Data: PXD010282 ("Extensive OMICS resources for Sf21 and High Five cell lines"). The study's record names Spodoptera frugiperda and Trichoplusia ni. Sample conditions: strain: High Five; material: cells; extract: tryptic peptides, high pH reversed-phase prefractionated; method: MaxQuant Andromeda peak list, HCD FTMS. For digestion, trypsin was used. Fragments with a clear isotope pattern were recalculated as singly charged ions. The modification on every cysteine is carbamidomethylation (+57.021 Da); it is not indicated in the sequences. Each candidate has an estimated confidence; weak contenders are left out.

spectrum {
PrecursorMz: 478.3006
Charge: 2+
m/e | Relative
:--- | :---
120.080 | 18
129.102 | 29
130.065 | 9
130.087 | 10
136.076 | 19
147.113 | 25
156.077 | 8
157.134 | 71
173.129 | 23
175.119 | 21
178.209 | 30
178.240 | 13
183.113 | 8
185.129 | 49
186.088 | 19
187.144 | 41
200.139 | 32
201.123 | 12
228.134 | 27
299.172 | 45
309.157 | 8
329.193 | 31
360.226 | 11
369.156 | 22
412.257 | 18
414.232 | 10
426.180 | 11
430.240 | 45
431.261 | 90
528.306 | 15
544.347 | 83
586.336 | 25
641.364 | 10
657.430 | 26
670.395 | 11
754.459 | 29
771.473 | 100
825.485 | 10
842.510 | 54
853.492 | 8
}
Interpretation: LANLIANVK
Est. probability: 50%
Runners-up: LANLLANVK [50%]
I/L variants: identical fragment masses.
Precursor neutral mass: 954.587 Da
Interpreted peaks under the best match:
- 129.102: y_1-H2O
- 130.087: y_1-NH3
- 147.113: y_1
- 157.134: a_2
- 185.129: b_2
- 186.088: internal-AN
- 200.139: internal-NL-CO
- 228.134: internal-NL
- 299.172: b_3
- 360.226: y_3
- 412.257: b_4
- 414.232: y_4-NH3
- 431.261: y_4
- 544.347: y_5
- 657.430: y_6
- 771.473: y_7
- 825.485: y_8-NH3
- 842.510: y_8